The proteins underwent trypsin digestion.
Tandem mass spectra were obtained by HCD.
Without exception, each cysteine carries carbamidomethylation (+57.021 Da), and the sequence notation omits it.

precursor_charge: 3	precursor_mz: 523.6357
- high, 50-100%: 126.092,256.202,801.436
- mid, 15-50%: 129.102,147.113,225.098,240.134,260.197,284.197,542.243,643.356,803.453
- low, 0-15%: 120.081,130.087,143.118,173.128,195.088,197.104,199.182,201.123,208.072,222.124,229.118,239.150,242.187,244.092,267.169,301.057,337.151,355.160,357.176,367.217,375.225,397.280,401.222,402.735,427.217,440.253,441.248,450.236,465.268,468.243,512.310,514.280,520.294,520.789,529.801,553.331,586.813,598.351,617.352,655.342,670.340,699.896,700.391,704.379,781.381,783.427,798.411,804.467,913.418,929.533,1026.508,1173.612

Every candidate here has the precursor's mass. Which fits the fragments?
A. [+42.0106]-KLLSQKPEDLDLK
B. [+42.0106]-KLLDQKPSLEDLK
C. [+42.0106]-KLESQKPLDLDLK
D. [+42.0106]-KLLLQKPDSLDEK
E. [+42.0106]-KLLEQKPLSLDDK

The answer is B, [+42.0106]-KLLDQKPSLEDLK.

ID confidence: 98%
Annotation:
- 147.113: y1
- 260.197: y2
- 375.225: y3
- 617.352: y5
- 704.379: y6
- 801.436: y7
- 401.222: y7^2
- 929.533: y8
- 465.268: y8^2
- 586.813: y10^2
- 643.356: y11^2
- 699.896: y12^2
- 284.197: b2
- 397.280: b3
- 512.310: b4
- 129.102: y1-18
- 130.087: y1-17
- 242.187: y2-18
- 783.427: y7-18
- 520.294: y9-18^2
- 520.789: y9-17^2
- 267.169: b2-17
- 143.118: a1
- 256.202: a2
- 173.128: internal-SL-28
- 201.123: internal-SL
- 229.118: internal-LD
- 244.092: internal-DQ
- 357.176: internal-LDQ
- 427.217: internal-PSLE
- 441.248: internal-QKPS
- 542.243: internal-PSLED